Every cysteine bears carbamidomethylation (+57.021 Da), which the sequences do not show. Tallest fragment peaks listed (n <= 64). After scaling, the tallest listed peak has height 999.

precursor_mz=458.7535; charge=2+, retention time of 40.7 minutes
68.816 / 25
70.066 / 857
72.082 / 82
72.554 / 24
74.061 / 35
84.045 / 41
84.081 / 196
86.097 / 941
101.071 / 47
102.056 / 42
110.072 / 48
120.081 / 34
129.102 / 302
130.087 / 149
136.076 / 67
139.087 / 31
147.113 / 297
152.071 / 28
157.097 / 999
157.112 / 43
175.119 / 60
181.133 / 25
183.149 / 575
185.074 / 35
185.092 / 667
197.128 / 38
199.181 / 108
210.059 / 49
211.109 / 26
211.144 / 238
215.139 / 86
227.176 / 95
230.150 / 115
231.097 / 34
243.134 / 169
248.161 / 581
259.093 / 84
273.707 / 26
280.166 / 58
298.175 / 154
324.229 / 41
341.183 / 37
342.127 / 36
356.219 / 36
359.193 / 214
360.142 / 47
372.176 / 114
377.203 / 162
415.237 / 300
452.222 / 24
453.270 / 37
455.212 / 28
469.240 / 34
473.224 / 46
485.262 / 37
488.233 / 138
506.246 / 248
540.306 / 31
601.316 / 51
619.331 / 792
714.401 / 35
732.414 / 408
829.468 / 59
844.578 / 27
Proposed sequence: SPILEETK, 0.99
Modified residues: none; Calculated monoisotopic mass: 915.4913 Da; Precursor mass error: +1.2 ppm; Share of listed intensity explained: 92%; Cleavages seen: 7 of 7; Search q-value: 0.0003; Neutral mass: 915.492 Da; Order not shown by the fragments: none
What each peak is: immonium P 70.066, immonium T 74.061, immonium E-H2O 84.045, immonium K-NH3 84.081, immonium L/I 86.097, immonium E 102.056, y1-H2O 129.102, y1-NH3 130.087, y1 147.113, a2 157.097, internal-PI-CO 183.149, b2 185.092, internal-IL-CO 199.181, internal-PI 211.144, internal-LE-CO 215.139, internal-IL 227.176, y2-H2O 230.150, internal-ET 231.097, internal-LE 243.134, y2 248.161, internal-EE 259.093, b3-H2O 280.166, b3 298.175, internal-PIL 324.229, internal-EET-H2O 342.127, internal-ILE 356.219, y3-H2O 359.193, internal-EET 360.142, internal-LEE 372.176, y3 377.203, y7(2+) 415.237, internal-PILE 453.270, internal-LEET 473.224, internal-ILEE 485.262, y4-H2O 488.233, y4 506.246, b5 540.306, y5-H2O 601.316, y5 619.331, y6-H2O 714.401, y6 732.414, y7 829.468

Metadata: Species in the dataset: Caenorhabditis elegans and Homo sapiens. Worm lysates were used for GFP-Trap or UV-crosslinked biotinylated-probe mRNA pull-down. Bound proteins were digested on-bead with the iST kit (trypsin) and measured label-free on a Q Exactive HF. Protease for the digest: trypsin. Recorded with HCD fragmentation (instrument: Q Exactive HF).